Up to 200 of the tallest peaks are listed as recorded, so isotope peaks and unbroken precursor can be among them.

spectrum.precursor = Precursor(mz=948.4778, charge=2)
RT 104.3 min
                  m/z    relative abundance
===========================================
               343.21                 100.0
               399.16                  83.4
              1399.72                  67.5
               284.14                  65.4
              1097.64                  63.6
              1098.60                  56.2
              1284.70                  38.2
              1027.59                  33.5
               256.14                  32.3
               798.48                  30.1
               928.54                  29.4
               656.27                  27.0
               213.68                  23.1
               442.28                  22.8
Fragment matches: 343.21: y(3) | 399.16: int PWD | 442.28: y(4) | 656.27: int PWDGEA | 798.48: y(8) | 1097.64: y(11)
Top candidate: DVPWDGEAVEATALVPAR [uncertain]
Measured neutral mass: 1894.941 Da

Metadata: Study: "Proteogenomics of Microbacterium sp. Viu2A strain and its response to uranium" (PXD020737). Organism: Microbacterium sp. Digestion protease: trypsin. Mass spectrometer used: Q Exactive HF.